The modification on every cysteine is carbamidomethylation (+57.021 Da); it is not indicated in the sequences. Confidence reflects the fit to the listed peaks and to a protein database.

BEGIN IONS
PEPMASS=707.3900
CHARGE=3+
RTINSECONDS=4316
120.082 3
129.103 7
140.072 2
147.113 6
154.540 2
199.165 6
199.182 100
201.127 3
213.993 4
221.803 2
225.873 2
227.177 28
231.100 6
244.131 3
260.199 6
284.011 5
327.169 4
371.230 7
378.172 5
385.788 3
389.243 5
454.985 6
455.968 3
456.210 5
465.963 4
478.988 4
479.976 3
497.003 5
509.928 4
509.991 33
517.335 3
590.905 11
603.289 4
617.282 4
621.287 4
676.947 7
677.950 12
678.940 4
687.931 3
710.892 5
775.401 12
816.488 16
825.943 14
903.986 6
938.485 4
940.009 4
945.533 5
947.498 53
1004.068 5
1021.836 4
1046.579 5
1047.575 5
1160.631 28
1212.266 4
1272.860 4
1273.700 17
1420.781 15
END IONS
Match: LISGVTEFLNTEGELKELK
Confidence in the match: highly likely
Modifications: none
Calculated mass: 2119.1413 Da
Precursor mass error: +3.3 ppm
Intensity explained: 67%
Source protein: Thyrotropin-releasing hormone-degrading ectoenzyme (TRHDE, Q9UKU6)
Protein positions: 1006-1024
Organism: Homo sapiens
Observed mass: 2119.148 Da
Stretches of unproven order: G13-L15
Peak assignments: 199.18 -> a2, 947.50 -> y17(2+), 227.18 -> b2, 1160.63 -> y10, 1273.70 -> y11, 816.49 -> y7, 1420.78 -> y12, 825.94 -> y14(2+), 775.40 -> y13(2+), 129.10 -> y1-18, 371.23 -> b4, 903.99 -> y16(2+), 260.20 -> y2, 231.10 -> int. TE, 147.11 -> y1, 710.89 -> y12(2+), 1047.58 -> y9 M+1, 1046.58 -> y9, 389.24 -> y3, 945.53 -> y8, 938.49 -> y17-18(2+), 244.13 -> int. SGV, 120.08 -> immonium F, 517.34 -> y4

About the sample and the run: The biological material was derived from Homo sapiens. Digestion protease: trypsin. Peptide fragmentation: HCD.